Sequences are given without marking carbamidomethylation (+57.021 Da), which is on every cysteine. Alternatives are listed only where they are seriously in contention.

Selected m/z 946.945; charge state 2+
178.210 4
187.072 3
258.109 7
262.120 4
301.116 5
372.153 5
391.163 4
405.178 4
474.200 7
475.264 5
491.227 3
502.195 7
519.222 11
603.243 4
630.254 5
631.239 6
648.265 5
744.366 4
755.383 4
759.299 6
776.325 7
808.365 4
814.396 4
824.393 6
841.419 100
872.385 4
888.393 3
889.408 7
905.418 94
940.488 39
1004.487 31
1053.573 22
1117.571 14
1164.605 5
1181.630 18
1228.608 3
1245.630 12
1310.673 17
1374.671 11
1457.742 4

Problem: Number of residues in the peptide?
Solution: The peptide is 17 residues long.

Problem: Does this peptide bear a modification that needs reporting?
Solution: Yes. Modification(s): oxidation on M12.

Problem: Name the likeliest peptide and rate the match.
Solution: AGENFEQIVPGM(ox)EQTAR, almost certain, 99%

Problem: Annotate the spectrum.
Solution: 187.072 is internal-GE; 258.109 is b3+; 262.120 is internal-NF; 301.116 is internal-GEN; 372.153 is b4+; 391.163 is internal-ENF; 405.178 is internal-FEQ; 475.264 is y4+; 491.227 is a5+; 502.195 is b5-NH3+; 519.222 is b5+; 630.254 is b6-H2O+; 631.239 is b6-NH3+; 648.265 is b6+; 744.366 is y7-CH4SO+; 759.299 is b7-NH3+; 776.325 is b7+; 808.365 is y7+; 841.419 is y8-CH4SO+; 872.385 is b8-NH3+; 888.393 is y8-NH3+; 889.408 is b8+; 905.418 is y8+; 940.488 is y9-CH4SO+; 1004.487 is y9+; 1053.573 is y10-CH4SO+; 1117.571 is y10+; 1181.630 is y11-CH4SO+; 1228.608 is y11-NH3+; 1245.630 is y11+; 1310.673 is y12-CH4SO+; 1374.671 is y12+; 1457.742 is y13-CH4SO+

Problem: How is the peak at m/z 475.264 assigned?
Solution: You are looking at y4+ at m/z 475.264, which corresponds to the last 4 residues (QTAR), charge 1+.

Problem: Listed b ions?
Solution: b3, b4, b5, b6, b7 and b8.